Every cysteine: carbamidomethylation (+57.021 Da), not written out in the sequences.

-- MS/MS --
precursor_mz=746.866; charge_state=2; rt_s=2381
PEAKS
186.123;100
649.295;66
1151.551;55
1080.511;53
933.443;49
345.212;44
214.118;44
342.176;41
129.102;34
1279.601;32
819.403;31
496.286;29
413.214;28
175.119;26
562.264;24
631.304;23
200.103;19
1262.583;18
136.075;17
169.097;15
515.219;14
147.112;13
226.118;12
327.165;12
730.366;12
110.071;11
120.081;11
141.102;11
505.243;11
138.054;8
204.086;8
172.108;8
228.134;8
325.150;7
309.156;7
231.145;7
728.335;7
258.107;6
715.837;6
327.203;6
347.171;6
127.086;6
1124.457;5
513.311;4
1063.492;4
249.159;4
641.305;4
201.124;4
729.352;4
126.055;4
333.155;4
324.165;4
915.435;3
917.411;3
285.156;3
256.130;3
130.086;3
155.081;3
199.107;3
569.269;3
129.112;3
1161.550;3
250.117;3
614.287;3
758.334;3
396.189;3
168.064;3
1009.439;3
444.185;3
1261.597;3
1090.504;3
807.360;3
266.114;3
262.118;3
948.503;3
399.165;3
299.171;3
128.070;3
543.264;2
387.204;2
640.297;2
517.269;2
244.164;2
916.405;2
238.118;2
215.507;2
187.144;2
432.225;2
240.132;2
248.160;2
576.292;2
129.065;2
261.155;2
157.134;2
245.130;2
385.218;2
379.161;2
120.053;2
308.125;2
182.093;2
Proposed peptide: NVQAFNAVSGCPTK
Match confidence: 99%
Lower-ranked matches: none close
Theoretical neutral mass: 1491.7140 Da
Matched intensity: 70%
Cleavages seen: 11 of 13
Protein: Laminin subunit alpha (A0A7M7Q8R6)
Order not fixed by the main ion series: N1-V2, A7-V8
Marked peaks: 147.112 y1 +K; 248.160 y2 +T; 345.212 y3 +P; 505.243 y4 +C; 562.264 y5 +G; 649.295 y6 +S; 819.403 y8 +AV; 933.443 y9 +N; 1080.511 y10 +F; 1151.551 y11 +A; 1279.601 y12 +Q; 214.118 b2 +NV; 342.176 b3 +Q; 413.214 b4 +A; 129.102 y1-H2O; 130.086 y1-NH3; 327.203 y3-H2O; 915.435 y9-H2O; 1063.492 y10-NH3; 1261.597 y12-H2O; 1262.583 y12-NH3; 631.304 y12-H2O^2; 324.165 b3-H2O; 325.150 b3-NH3; 396.189 b4-NH3; 728.335 b7-NH3; 186.123 a2; 385.218 a4; 172.108 internal-QA-CO; 199.107 internal-PT; 200.103 internal-QA; 228.134 internal-VQ; 262.118 internal-FN; 285.156 internal-NAV; 299.171 internal-VQA; 333.155 internal-AFN; 347.171 internal-QAF; 432.225 internal-FNAV; 120.081 immonium F

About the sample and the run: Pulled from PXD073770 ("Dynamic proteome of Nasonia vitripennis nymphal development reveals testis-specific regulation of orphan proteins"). organism=Nasonia vitripennis. Digestion was done with trypsin. Instrument: Q Exactive HF.